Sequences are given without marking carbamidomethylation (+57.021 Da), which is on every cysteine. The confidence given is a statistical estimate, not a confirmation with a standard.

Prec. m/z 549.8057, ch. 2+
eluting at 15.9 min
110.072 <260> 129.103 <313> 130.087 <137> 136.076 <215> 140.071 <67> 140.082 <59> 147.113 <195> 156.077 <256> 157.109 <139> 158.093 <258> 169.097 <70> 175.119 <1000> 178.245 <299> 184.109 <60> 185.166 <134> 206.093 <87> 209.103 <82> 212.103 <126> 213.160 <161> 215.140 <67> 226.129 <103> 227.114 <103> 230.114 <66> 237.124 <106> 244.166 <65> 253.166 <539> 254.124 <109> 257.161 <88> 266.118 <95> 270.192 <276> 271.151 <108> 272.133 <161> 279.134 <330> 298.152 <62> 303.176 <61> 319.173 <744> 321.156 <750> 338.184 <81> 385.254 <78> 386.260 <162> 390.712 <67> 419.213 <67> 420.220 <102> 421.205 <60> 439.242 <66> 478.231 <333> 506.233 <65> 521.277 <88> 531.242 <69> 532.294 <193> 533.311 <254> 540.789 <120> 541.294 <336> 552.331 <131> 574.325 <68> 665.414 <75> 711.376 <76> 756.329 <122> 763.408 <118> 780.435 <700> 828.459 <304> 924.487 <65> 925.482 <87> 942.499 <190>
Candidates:
1) RNPAIIN[Deamidated]GSR 99%
Elemental formula: C45H79N17O15 | Share of listed intensity explained: 37% | Bond coverage: 7 of 9 | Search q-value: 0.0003 | Order not shown by the fragments: P3-A4, G8-S9
Identified fragments: y1 (175.119), y3 (319.173), y8 (828.459), y9 (942.499), b2 (271.151), b4 (439.242), b5 (552.331), b6 (665.414), b7 (780.435), b9 (924.487), y1-H2O (157.109), y1-NH3 (158.093), y9-NH3 (925.482), b2-NH3 (254.124), b7-NH3 (763.408), p-NH3(2+) (541.294)

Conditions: The sample derives from Moorella thermoacetica ATCC 39073. Conditions of this sample: strain: ATCC 39073. The protease used was trypsin. MS instrument: Orbitrap Fusion Lumos | fragmentation: HCD.